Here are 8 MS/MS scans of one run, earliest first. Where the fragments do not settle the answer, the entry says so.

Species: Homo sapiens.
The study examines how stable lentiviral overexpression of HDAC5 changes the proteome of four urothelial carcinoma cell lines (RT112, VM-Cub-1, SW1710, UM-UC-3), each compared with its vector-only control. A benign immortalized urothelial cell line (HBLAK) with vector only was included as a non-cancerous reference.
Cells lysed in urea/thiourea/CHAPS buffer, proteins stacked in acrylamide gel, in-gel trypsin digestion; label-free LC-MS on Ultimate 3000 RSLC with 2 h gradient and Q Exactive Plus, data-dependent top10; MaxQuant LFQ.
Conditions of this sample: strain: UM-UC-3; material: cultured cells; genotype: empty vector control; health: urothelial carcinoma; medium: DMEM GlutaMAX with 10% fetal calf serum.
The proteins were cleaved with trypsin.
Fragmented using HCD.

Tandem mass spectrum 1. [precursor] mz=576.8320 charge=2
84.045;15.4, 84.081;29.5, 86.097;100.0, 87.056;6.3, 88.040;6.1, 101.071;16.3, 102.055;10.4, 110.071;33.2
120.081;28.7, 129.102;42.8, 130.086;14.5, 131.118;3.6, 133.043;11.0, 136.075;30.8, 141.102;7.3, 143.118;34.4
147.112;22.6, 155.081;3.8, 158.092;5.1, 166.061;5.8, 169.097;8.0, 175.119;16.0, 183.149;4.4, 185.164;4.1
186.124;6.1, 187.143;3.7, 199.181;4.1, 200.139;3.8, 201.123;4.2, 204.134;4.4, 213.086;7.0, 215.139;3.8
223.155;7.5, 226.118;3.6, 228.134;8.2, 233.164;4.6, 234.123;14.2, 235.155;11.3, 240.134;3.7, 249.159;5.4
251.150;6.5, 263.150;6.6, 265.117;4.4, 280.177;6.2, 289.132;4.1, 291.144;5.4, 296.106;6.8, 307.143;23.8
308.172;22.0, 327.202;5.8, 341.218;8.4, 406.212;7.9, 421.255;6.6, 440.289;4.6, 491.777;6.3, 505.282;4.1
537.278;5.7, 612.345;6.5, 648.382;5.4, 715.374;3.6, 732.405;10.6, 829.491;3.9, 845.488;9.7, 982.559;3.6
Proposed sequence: [Carbamidomethyl]-LHIVQVVC[Carbamidomethyl]K
Conf.: 90%
Fragment assignments:
- y1, 147.112
- y2, 307.143
- y3, 406.212
- y4, 505.282
- y6, 732.405
- y7, 845.488
- y8++, 491.777
- b2, 308.172
- b3, 421.255
- b5, 648.382
- y1-H2O, 129.102
- y1-NH3, 130.086
- y2-H2O, 289.132
- y6-NH3, 715.374
- b7-NH3, 829.491
- a1, 143.118
- a2, 280.177
- VQ-CO internal, 200.139
- HI-CO internal, 223.155
- VQ internal, 228.134
- HI internal, 251.150
- VQV internal, 327.202
- IVQ internal, 341.218
- IVQV internal, 440.289
- immonium Q-NH3, 84.045
- immonium K-NH3, 84.081
- immonium L/I, 86.097
- immonium Q, 101.071
- immonium H, 110.071
- immonium C(cam), 133.043

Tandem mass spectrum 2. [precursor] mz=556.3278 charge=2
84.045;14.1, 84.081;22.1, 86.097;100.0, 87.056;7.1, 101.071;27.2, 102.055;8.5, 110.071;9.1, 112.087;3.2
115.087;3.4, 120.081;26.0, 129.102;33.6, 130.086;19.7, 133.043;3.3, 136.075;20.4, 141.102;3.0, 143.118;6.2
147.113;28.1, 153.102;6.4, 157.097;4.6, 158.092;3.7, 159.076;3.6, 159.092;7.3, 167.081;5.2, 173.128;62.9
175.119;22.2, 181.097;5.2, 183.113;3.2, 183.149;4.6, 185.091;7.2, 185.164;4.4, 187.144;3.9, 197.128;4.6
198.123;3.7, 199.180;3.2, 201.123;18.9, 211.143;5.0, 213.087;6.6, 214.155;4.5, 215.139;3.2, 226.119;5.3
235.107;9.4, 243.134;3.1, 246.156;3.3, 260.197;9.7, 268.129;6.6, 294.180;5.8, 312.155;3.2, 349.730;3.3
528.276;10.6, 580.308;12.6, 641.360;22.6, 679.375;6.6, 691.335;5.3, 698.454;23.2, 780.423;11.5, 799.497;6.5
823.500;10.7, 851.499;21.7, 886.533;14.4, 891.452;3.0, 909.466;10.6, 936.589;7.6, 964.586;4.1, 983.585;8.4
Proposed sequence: [Carbamidomethyl]-APSTPLLTVR
Conf.: 70%
Lower-ranked matches: none of these [30%]
Fragment assignments:
- y1, 175.119
- y6, 698.454
- y6++, 349.730
- y7, 799.497
- y8, 886.533
- y9, 983.585
- b2, 226.119
- y1-NH3, 158.092
- a1, 101.071
- a2, 198.123
- immonium L/I, 86.097
- immonium R-NH3, 112.087

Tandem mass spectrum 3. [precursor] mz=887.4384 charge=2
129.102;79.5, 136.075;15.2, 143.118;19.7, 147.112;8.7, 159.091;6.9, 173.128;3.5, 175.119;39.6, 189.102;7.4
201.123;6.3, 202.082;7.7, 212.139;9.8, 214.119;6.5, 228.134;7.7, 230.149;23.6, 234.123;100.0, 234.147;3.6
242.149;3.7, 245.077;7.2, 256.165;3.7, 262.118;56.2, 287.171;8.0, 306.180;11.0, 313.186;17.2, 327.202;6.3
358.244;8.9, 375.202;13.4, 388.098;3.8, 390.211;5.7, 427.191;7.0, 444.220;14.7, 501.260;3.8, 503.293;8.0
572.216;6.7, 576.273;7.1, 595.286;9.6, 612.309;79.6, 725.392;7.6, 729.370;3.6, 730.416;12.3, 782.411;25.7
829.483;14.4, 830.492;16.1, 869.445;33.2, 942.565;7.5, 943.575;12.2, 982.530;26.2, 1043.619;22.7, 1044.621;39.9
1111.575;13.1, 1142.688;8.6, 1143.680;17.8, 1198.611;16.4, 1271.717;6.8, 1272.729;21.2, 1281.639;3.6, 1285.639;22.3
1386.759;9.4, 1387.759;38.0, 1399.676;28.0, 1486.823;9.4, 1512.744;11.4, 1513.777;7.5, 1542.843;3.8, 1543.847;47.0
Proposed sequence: [Carbamidomethyl]-GFLNSSELSGLPAGPDR
Conf.: 70%
Lower-ranked matches: none of these [30%]
Fragment assignments:
- y1, 175.119
- y4, 444.220
- y6, 612.309
- y7, 725.392
- y8, 782.411
- y9, 869.445
- y10, 982.530
- y11, 1111.575
- y12, 1198.611
- y13, 1285.639
- y14, 1399.676
- b2, 262.118
- b3, 375.202
- b5, 576.273
- y4-NH3, 427.191
- y6-NH3, 595.286
- a2, 234.123
- LS-CO internal, 173.128
- LS internal, 201.123
- NS internal, 202.082
- LN internal, 228.134

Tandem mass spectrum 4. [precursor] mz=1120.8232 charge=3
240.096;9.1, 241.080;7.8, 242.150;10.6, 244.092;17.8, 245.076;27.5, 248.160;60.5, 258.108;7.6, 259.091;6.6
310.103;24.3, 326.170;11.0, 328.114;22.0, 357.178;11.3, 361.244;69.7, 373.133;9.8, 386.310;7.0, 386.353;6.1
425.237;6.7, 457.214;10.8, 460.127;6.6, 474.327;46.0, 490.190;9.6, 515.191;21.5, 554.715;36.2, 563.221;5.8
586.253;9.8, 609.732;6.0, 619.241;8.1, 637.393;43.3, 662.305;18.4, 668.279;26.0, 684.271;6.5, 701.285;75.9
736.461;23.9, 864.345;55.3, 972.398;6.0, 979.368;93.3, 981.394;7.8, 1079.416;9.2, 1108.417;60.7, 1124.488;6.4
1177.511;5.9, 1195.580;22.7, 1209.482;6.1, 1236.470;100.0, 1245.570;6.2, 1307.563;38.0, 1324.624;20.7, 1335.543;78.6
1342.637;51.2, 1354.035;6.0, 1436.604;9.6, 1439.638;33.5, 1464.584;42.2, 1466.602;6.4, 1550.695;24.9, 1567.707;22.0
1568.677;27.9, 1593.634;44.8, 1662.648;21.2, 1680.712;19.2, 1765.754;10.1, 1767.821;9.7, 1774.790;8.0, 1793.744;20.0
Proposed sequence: [Carbamidomethyl]-RQDEDYDEQVEESLQDEDDNDVYILTK
Conf.: 60%
Lower-ranked matches: none of these [40%]
Fragment assignments:
- y2, 248.160
- y3, 361.244
- y4, 474.327
- y5, 637.393
- y6, 736.461
- y10, 1195.580
- y11, 1324.624
- y12, 1439.638
- y13, 1567.707
- y15, 1767.821
- b3, 457.214
- b4, 586.253
- b5, 701.285
- b6, 864.345
- b7, 979.368
- b7++, 490.190
- b8, 1108.417
- b8++, 554.715
- b9, 1236.470
- b10, 1335.543
- b10++, 668.279
- b11, 1464.584
- b12, 1593.634
- b14, 1793.744
- y13-NH3, 1550.695
- b9-H2O++, 609.732
- b13-H2O, 1662.648
- b22-NH3++, 1354.035
- a14, 1765.754
- EQ-H2O internal, 240.096
- EE-H2O internal, 241.080
- LQ internal, 242.150
- QD internal, 244.092
- DE internal, 245.076
- EQ internal, 258.108
- EE internal, 259.091
- EQV internal, 357.178
- QDE internal, 373.133
- DDND internal, 460.127

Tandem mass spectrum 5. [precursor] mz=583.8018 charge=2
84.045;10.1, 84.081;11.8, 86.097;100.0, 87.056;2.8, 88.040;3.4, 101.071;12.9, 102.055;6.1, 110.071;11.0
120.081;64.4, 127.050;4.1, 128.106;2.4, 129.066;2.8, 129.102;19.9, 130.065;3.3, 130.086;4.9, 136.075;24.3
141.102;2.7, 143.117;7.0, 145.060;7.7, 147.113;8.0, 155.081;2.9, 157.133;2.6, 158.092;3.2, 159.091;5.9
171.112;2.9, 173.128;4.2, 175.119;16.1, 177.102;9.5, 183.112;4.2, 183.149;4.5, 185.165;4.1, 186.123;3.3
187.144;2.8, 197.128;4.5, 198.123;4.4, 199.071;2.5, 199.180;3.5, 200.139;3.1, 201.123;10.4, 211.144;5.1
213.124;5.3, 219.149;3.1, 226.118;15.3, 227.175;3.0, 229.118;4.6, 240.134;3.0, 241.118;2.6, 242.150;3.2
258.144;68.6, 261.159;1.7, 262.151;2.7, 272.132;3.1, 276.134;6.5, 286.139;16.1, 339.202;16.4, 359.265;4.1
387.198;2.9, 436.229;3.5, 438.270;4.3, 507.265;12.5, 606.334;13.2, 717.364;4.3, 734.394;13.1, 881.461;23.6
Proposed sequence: [Carbamidomethyl]-DLFQVAFNR
Conf.: 65%
Lower-ranked matches: none of these [35%]
Fragment assignments:
- y1, 175.119
- y3, 436.229
- y4, 507.265
- y5, 606.334
- y6, 734.394
- y7, 881.461
- b2, 286.139
- y1-NH3, 158.092
- y2-NH3, 272.132
- y6-NH3, 717.364
- a1, 145.060
- a2, 258.144
- VA-CO internal, 143.117
- VA internal, 171.112
- LF internal, 261.159
- FQ internal, 276.134
- immonium Q-NH3, 84.045
- immonium L/I, 86.097
- immonium N, 87.056
- immonium D, 88.040
- immonium Q, 101.071
- immonium F, 120.081

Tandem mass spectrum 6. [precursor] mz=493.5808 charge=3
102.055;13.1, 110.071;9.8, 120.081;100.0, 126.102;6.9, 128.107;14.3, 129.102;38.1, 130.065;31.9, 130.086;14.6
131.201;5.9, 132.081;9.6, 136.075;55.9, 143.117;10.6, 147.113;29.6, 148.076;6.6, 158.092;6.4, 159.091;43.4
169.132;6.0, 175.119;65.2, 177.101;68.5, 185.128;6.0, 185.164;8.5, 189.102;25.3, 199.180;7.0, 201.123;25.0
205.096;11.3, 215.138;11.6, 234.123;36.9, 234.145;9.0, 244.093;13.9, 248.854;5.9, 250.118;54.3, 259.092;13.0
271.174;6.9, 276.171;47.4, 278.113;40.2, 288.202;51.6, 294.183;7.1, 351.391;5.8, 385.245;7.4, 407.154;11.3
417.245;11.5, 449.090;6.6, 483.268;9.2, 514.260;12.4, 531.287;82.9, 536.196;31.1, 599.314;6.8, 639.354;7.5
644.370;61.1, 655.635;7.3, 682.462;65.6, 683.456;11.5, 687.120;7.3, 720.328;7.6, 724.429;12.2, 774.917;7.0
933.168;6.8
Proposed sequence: [Carbamidomethyl]-GYEEWLLNEIR
Conf.: 70%
Lower-ranked matches: none of these [30%]
Fragment assignments:
- y1, 175.119
- y2, 288.202
- y3, 417.245
- y4, 531.287
- y5, 644.370
- b2, 278.113
- b3, 407.154
- b4, 536.196
- y1-NH3, 158.092
- y2-NH3, 271.174
- y4-NH3, 514.260
- a2, 250.118
- NE internal, 244.093
- EE internal, 259.092
- immonium E, 102.055
- immonium Y, 136.075
- immonium W, 159.091

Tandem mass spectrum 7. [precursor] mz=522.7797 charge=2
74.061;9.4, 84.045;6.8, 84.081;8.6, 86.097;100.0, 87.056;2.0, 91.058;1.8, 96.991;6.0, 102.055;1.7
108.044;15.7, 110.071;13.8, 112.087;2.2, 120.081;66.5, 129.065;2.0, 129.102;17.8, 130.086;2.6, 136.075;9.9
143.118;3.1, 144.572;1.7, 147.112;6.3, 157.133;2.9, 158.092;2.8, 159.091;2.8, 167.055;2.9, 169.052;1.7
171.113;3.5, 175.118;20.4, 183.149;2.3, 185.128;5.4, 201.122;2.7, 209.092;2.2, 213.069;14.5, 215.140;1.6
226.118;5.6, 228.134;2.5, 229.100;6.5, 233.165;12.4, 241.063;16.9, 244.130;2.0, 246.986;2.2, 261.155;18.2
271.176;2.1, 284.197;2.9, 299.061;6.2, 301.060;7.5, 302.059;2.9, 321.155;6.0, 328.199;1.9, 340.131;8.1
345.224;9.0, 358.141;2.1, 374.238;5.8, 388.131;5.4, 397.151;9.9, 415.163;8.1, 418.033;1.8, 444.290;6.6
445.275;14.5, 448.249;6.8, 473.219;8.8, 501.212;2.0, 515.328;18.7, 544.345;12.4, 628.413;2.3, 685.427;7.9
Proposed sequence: C[Pyro-carbamidomethyl]PFIVALNK
Conf.: 75%
Lower-ranked matches: none of these [25%]
Fragment assignments:
- y1, 147.112
- y2, 261.155
- y3, 374.238
- y4, 445.275
- y5, 544.345
- b2, 241.063
- b3, 388.131
- b4, 501.212
- y1-H2O, 129.102
- y1-NH3, 130.086
- y2-NH3, 244.130
- a2, 213.069
- a4, 473.219
- VA-CO internal, 143.118
- AL-CO internal, 157.133
- VA internal, 171.113
- AL internal, 185.128
- LN internal, 228.134
- IVA internal, 284.197
- immonium K-NH3, 84.081
- immonium L/I, 86.097
- immonium N, 87.056
- immonium F, 120.081

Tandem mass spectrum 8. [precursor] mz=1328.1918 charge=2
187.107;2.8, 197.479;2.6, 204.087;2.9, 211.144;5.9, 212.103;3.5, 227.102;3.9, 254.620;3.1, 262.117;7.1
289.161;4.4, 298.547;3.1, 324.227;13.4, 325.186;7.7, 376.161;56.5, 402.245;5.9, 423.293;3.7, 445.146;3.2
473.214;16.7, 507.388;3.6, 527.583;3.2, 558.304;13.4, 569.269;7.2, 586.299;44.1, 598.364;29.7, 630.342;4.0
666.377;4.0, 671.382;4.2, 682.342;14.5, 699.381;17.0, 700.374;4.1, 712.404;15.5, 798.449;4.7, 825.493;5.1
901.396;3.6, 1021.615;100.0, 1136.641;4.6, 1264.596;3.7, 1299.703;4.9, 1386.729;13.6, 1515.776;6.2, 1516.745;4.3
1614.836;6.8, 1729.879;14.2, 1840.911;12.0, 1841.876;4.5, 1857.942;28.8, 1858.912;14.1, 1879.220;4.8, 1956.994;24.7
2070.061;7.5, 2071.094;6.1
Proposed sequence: [Carbamidomethyl]-FGNPLLVQDVESYDPVLNPVLNR
Conf.: 75%
Lower-ranked matches: none of these [25%]
Fragment assignments:
- y2, 289.161
- y3, 402.245
- y5, 598.364
- y6, 712.404
- y7, 825.493
- y9, 1021.615
- y10, 1136.641
- y11, 1299.703
- y12, 1386.729
- y13, 1515.776
- y14, 1614.836
- y15, 1729.879
- y16, 1857.942
- y17, 1956.994
- b2, 262.117
- b3, 376.161
- b4, 473.214
- b5, 586.299
- b6, 699.381
- b7, 798.449
- y16-NH3, 1840.911
- b5-NH3, 569.269
- a5, 558.304
- a6, 671.382
- PL internal, 211.144
- NP internal, 212.103
- PLL internal, 324.227
- NPL internal, 325.186
- PLLV internal, 423.293
- PLLVQD internal, 666.377